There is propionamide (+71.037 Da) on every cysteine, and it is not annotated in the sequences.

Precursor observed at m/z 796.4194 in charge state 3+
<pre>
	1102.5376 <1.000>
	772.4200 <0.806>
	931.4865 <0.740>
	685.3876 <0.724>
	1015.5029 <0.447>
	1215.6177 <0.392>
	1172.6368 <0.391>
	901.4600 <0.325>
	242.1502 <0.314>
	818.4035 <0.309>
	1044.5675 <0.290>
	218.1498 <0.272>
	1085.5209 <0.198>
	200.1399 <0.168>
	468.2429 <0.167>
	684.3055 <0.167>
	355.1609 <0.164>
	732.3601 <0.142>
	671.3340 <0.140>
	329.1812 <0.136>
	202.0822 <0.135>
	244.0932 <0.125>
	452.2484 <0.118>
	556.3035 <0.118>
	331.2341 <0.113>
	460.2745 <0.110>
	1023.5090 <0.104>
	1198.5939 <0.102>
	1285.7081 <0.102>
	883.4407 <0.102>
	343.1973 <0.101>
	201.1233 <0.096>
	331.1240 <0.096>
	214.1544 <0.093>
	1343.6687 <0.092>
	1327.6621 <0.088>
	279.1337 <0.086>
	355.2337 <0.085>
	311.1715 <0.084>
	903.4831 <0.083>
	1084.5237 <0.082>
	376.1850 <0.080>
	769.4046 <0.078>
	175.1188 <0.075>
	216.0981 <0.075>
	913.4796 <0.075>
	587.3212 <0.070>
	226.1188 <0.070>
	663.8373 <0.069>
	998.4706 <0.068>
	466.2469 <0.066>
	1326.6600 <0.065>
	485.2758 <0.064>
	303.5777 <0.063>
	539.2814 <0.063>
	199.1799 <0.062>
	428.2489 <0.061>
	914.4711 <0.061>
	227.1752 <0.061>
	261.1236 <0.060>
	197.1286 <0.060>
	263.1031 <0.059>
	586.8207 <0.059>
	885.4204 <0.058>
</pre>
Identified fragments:
199.1799: int(IL-CO)
200.1399: b2
201.1233: y2-NH3
202.0822: int(SN)
214.1544: int(LQ-CO)
216.0981: int(NE-CO)
218.1498: y2
226.1188: int(PQ)
227.1752: int(IL)
242.1502: int(LQ)
244.0932: int(NE)
263.1031: int(DF)
311.1715: b3-H2O
329.1812: b3
331.1240: int(SNE)
331.2341: y3
343.1973: y6^2
355.1609: int(PQE)
355.2337: int(ILQ)
376.1850: int(DFI)
428.2489: b4
460.2745: y4
466.2469: b9^2
468.2429: b5-NH3
485.2758: b5
539.2814: b6-NH3
556.3035: b6
586.8207: b11^2
587.3212: b11^2+i
663.8373: y12-NH3^2
671.3340: b7
685.3876: y6
772.4200: y7
818.4035: b8
883.4407: y8-H2O
901.4600: y8
913.4796: b9-H2O
914.4711: b9-NH3
931.4865: b9
998.4706: y9-NH3
1015.5029: y9
1044.5675: b10
1084.5237: y10-H2O
1085.5209: y10-NH3
1102.5376: y10
1172.6368: b11
1198.5939: y11-NH3
1215.6177: y11
1285.7081: b12
1326.6600: y12-NH3
1327.6621: y12-NH3+i
1343.6687: y12
Possible peptides:
1. AKEVGADFILQISNESPQEIAK - 99%
PTMs: none
Molecular formula: C105H171N27O36
Monoisotopic mass: 2386.2380 Da
Precursor error: -0.7 ppm
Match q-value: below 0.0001
Order taken from the database: A1-K2, P17-Q18, A21-K22

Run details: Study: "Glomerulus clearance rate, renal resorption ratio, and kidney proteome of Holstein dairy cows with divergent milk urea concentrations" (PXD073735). The origin of the sample is Bos taurus. Sample details: strain: German Holstein; material: kidney cortex and medulla; medium: total mixed ration, 15% crude protein. Cleavage enzyme: trypsin. Data acquired on Q Exactive HF.